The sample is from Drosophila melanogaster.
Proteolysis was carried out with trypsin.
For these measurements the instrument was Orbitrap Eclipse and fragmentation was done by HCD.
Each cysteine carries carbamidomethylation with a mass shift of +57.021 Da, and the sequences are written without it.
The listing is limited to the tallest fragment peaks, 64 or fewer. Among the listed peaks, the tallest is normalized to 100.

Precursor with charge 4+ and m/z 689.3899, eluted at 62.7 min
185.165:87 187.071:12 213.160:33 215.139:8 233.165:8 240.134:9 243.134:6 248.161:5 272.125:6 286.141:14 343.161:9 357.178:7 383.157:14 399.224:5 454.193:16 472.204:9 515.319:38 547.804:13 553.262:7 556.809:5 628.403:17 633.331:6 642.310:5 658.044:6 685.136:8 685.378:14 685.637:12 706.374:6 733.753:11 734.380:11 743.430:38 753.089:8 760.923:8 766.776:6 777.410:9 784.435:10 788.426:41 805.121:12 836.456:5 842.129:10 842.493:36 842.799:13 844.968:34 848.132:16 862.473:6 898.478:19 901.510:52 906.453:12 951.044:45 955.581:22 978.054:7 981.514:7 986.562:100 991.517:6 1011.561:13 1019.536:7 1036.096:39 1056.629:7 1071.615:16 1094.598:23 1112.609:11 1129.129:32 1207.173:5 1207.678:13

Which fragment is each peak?
- 185.17: a2
- 187.07: int EG
- 213.16: b2
- 215.14: int IE-CO
- 243.13: int IE
- 272.13: int GVD
- 286.14: int EGV
- 343.16: int GVDA
- 357.18: int DAVA
- 399.22: b4
- 658.04: y18+++
- 685.14: precursor-NH3++++
- 706.37: y6
- 753.09: y21+++
- 777.41: y7
- 788.43: y14++
- 805.12: y23+++
- 836.46: b9-H2O
- 844.97: y15++
- 848.13: y24+++
- 901.51: y16++
- 906.45: y8
- 951.04: y17++
- 978.05: y18-NH3++
- 986.56: y18++
- 1019.54: y9
- 1036.10: y19++
- 1071.62: y20++
- 1129.13: y21++
- 1207.17: y23++
- 1207.68: y23++ M+1

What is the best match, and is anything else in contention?
VIEGVDAVAVILGTRNKLEATTELSR (0.99)
Likely also present: IFSTHVVNLTLVDLPGITK [z=3] - y2 248.16, y5 515.32, y6 628.40, y7 743.43, b7 784.44, y8 842.49, b8 898.48, y9 955.58, b9 1011.56, y10 1056.63, b10 1112.61